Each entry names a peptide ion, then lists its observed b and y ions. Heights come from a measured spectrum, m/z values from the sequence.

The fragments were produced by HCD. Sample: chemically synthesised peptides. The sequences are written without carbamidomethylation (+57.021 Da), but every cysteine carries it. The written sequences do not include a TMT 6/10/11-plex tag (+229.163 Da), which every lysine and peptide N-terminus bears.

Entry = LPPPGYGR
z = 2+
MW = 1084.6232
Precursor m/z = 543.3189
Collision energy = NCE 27
|| m/z || INTENSITY || Annotation ||
|| 175.119 || 60 || y1 ||
|| 323.669 || 30 || y6^2 ||
|| 343.254 || 999 || b1 ||
|| 372.195 || 140 || y7^2 ||
|| 440.307 || 40 || b2 ||
|| 549.278 || 30 || y5 ||
|| 646.331 || 60 || y6 ||
|| 691.434 || 30 || b5 ||
|| 743.383 || 919 || y7 ||
|| 854.497 || 30 || b6 ||
|| 911.519 || 20 || b7 ||
END

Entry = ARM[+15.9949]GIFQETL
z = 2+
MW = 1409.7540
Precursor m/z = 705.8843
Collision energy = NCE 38
|| m/z || INTENSITY || Annotation ||
|| 132.102 || 463 || y1 ||
|| 233.150 || 999 || y2 ||
|| 301.207 || 171 || b1 ||
|| 362.192 || 73 || y3 ||
|| 387.728 || 73 || b5^2 ||
|| 457.308 || 146 || b2 ||
|| 461.263 || 146 || b6^2 ||
|| 490.251 || 73 || y4 ||
|| 525.292 || 366 || b7^2 ||
|| 589.813 || 536 || b8^2 ||
|| 637.319 || 49 || y5 ||
|| 640.337 || 171 || b9^2 ||
|| 774.449 || 49 || b5 ||
|| 921.518 || 73 || b6 ||
|| 1178.619 || 49 || b8 ||
END

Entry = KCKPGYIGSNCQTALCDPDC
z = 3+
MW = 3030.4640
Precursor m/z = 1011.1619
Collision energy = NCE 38
|| m/z || INTENSITY || Annotation ||
|| 179.048 || 450 || y1 ||
|| 294.075 || 470 || y2 ||
|| 391.128 || 999 || y3 ||
|| 506.155 || 130 || y4 ||
|| 552.862 || 150 || b3^2 ||
|| 587.428 || 170 || b1 ||
|| 629.899 || 50 || b5^2 ||
|| 711.431 || 300 || b6^2 ||
|| 747.459 || 40 || b2 ||
|| 767.973 || 190 || b7^2 ||
|| 796.484 || 70 || b8^2 ||
|| 840.000 || 60 || b9^2 ||
|| 897.021 || 170 || b10^2 ||
|| 977.036 || 90 || b11^2 ||
|| 1041.066 || 130 || b12^2 ||
|| 1091.589 || 120 || b13^2 ||
|| 1104.717 || 60 || b3 ||
|| 1127.108 || 50 || b14^2 ||
|| 1183.650 || 40 || b15^2 ||
END

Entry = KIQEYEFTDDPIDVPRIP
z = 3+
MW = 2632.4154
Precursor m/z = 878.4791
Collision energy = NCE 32
|| m/z || INTENSITY || Annotation ||
|| 116.071 || 20 || y1 ||
|| 294.218 || 30 || b1^2 ||
|| 350.760 || 20 || b2^2 ||
|| 414.789 || 80 || b3^2 ||
|| 453.774 || 40 || y8^2 ||
|| 479.310 || 210 || b4^2 ||
|| 482.309 || 210 || y4 ||
|| 560.842 || 180 || b5^2 ||
|| 581.377 || 410 || y5 ||
|| 587.428 || 40 || b1 ||
|| 625.363 || 470 || b6^2 ||
|| 696.404 || 80 || y6 ||
|| 698.897 || 230 || b7^2 ||
|| 700.512 || 30 || b2 ||
|| 749.421 || 170 || b8^2 ||
|| 806.935 || 310 || b9^2 ||
|| 809.488 || 50 || y7 ||
|| 864.448 || 999 || b10^2 ||
|| 906.541 || 729 || y8 ||
|| 912.975 || 40 || b11^2 ||
|| 957.613 || 40 || b4 ||
|| 969.517 || 40 || b12^2 ||
|| 1021.568 || 100 || y9 ||
|| 1027.030 || 230 || b13^2 ||
|| 1076.564 || 80 || b14^2 ||
|| 1136.595 || 70 || y10 ||
|| 1237.642 || 70 || y11 ||
|| 1384.711 || 40 || y12 ||
|| 1396.788 || 30 || b7 ||
END

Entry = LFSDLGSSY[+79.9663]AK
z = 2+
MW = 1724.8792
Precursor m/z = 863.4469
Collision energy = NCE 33
|| m/z || INTENSITY || Annotation ||
|| 343.254 || 759 || b1 ||
|| 376.276 || 460 || y1 ||
|| 447.313 || 190 || y2 ||
|| 490.323 || 390 || b2 ||
|| 577.355 || 160 || b3 ||
|| 690.343 || 70 || y3 ||
|| 692.382 || 999 || b4 ||
|| 777.375 || 130 || y4 ||
|| 805.466 || 370 || b5 ||
|| 862.487 || 150 || b6 ||
|| 864.407 || 170 || y5 ||
|| 921.428 || 300 || y6 ||
|| 949.519 || 70 || b7 ||
|| 1034.512 || 330 || y7 ||
|| 1036.551 || 40 || b8 ||
|| 1149.539 || 60 || y8 ||
|| 1236.571 || 120 || y9 ||
|| 1279.581 || 30 || b9 ||
|| 1350.618 || 50 || b10 ||
|| 1383.640 || 150 || y10 ||
END

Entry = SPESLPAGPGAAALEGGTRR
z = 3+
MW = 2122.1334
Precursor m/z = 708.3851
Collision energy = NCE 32
|| m/z || INTENSITY || Annotation ||
|| 175.119 || 240 || y1 ||
|| 273.659 || 350 || y5^2 ||
|| 317.202 || 420 || b1 ||
|| 331.220 || 10 || y2 ||
|| 338.180 || 20 || y6^2 ||
|| 394.722 || 30 || y7^2 ||
|| 430.241 || 40 || y8^2 ||
|| 465.759 || 40 || y9^2 ||
|| 501.278 || 20 || y10^2 ||
|| 543.298 || 100 || b3 ||
|| 546.311 || 90 || y5 ||
|| 578.315 || 170 || y12^2 ||
|| 606.826 || 190 || y13^2 ||
|| 630.330 || 200 || b4 ||
|| 642.344 || 20 || y14^2 ||
|| 675.353 || 70 || y6 ||
|| 690.871 || 450 || y15^2 ||
|| 743.414 || 609 || b5 ||
|| 747.413 || 70 || y16^2 ||
|| 788.437 || 60 || y7 ||
|| 790.929 || 220 || y17^2 ||
|| 840.466 || 20 || b6 ||
|| 855.450 || 30 || y18^2 ||
|| 859.474 || 80 || y8 ||
|| 903.977 || 999 || y19^2 ||
|| 911.504 || 180 || b7 ||
|| 930.512 || 80 || y9 ||
|| 968.525 || 250 || b8 ||
|| 975.018 || 240 || b19^2 ||
|| 1058.570 || 30 || y11 ||
|| 1155.623 || 40 || y12 ||
|| 1193.636 || 20 || b11 ||
|| 1212.644 || 30 || y13 ||
|| 1264.673 || 20 || b12 ||
|| 1283.682 || 30 || y14 ||
|| 1335.711 || 10 || b13 ||
|| 1380.734 || 30 || y15 ||
|| 1577.837 || 70 || b15 ||
END

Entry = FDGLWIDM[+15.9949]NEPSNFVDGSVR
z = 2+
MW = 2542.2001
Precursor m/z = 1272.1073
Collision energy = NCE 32
|| m/z || INTENSITY || Annotation ||
|| 175.119 || 140 || y1 ||
|| 274.187 || 30 || y2 ||
|| 361.219 || 10 || y3 ||
|| 377.239 || 120 || b1 ||
|| 418.241 || 999 || y4 ||
|| 492.266 || 619 || b2 ||
|| 533.268 || 80 || y5 ||
|| 549.287 || 110 || b3 ||
|| 632.336 || 30 || y6 ||
|| 662.371 || 280 || b4 ||
|| 779.405 || 40 || y7 ||
|| 848.450 || 190 || b5 ||
|| 893.448 || 20 || y8 ||
|| 961.534 || 110 || b6 ||
|| 1076.561 || 240 || b7 ||
|| 1206.575 || 30 || y11 ||
|| 1320.618 || 20 || y12 ||
|| 1466.682 || 30 || b10 ||
END